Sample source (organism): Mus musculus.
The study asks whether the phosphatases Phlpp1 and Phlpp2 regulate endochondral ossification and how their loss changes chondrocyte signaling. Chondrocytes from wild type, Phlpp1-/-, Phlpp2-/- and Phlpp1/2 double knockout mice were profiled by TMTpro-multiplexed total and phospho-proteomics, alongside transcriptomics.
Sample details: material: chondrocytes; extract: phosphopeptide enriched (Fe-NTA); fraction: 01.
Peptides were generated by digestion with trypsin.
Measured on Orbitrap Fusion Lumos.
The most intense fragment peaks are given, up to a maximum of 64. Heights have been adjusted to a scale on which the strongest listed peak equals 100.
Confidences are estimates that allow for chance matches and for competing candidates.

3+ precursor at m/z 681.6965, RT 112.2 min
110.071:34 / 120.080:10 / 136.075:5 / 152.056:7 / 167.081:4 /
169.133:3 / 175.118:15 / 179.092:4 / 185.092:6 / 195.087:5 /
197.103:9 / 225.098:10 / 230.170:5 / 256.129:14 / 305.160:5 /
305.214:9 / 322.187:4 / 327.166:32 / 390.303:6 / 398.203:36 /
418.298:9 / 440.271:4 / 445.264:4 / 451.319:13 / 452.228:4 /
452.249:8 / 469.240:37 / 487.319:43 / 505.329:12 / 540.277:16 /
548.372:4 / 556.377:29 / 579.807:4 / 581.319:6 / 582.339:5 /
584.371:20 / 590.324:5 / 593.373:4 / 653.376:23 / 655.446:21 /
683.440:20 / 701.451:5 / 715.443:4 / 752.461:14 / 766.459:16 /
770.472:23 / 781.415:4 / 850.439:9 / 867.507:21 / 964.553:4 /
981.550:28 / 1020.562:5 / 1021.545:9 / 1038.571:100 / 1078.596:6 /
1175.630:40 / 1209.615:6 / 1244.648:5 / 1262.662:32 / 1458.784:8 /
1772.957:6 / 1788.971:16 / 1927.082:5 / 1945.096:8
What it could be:
* (tmtpro)-LS(ph)PVSHGNTIALFFR (0.99)
PTMs: a TMTpro tag on the N-terminus and phosphorylation on S2; Molecular formula: C85[13C]7H145N22[15N]2O26P; Calculated mass: 2042.0675 Da; Error: +0.1 ppm; Cleavages seen: 12 of 14; Organism: Mus musculus; Neutral mass: 2042.068 Da
Fragment annotation:
- y1, 175.118
- y2, 322.187
- y4, 582.339
- y5, 653.376
- y6, 766.459
- y7, 867.507
- y8, 981.550
- y9, 1038.571
- y10, 1175.630
- y11, 1262.662
- y13, 1458.784
- b1, 418.298
- b4, 781.415
- y2-NH3, 305.160
- y3-NH3, 452.228
- y9-H2O, 1020.562
- y9-NH3, 1021.545
- y10-NH3²⁺, 579.807
- y11-H2O, 1244.648
- b2-H3PO4, 487.319
- b3-H3PO4, 584.371
- b4-H3PO4, 683.440
- b5-H3PO4, 770.472
- b5-H2O, 850.439
- b7-H3PO4, 964.553
- b8-H3PO4, 1078.596
- b9-H3PO4²⁺, 590.324
- a1, 390.303
- int HG, 195.087
- int SH-CO, 197.103
- int SH, 225.098
- imm(H), 110.071
- imm(F), 120.080
- tag ion, 305.214